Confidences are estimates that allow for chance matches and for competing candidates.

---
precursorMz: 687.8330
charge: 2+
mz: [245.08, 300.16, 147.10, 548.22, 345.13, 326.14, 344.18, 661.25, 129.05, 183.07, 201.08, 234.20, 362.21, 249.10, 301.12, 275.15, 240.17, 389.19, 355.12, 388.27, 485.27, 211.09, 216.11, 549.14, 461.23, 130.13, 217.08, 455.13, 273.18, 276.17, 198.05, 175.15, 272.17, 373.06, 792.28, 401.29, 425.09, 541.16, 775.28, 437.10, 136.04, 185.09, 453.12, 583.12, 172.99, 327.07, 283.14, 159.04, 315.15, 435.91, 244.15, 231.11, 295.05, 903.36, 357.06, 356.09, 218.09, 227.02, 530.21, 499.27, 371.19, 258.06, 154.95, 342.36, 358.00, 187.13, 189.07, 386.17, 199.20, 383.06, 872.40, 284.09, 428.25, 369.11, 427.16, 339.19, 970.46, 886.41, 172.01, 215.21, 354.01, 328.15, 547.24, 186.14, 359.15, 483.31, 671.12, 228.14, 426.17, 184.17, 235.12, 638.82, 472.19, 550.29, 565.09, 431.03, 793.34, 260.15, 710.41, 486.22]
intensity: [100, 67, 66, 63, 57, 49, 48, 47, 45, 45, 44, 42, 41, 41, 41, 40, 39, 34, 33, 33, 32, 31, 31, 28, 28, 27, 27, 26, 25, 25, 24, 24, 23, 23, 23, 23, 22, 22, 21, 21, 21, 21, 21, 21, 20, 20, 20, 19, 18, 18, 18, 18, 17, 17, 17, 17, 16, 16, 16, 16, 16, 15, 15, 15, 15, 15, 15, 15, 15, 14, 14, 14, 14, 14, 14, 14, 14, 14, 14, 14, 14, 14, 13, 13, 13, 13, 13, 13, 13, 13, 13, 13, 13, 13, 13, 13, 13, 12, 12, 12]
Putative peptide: [-18.0106]-EVDEQMLSVQSK (confident)
Formula: C57H95N15O22S | Calculated monoisotopic mass: 1373.6497 Da | Precursor error: +1.3 ppm | Bonds covered: 9 of 11 | Precursor neutral mass: 1373.651 Da | Order not fixed by the main ion series: E1-V2, Q5-M6
Peaks accounted for: 147.10 is y1 | 234.20 is y2 | 362.21 is y3 | 461.23 is y4 | 548.22 is y5 | 661.25 is y6 | 211.09 is b2 | 326.14 is b3 | 455.13 is b4 | 129.05 is y1-H2O | 437.10 is b4-H2O | 183.07 is a2 | 427.16 is a4 | 549.14 is y5 M+1

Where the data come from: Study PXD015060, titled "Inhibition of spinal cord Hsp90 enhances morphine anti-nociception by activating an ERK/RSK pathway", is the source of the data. The analysed material came from Mus musculus. Source instrument: Orbitrap Fusion Lumos. Fragment masses are of low resolution, good to about 0.5 m/z.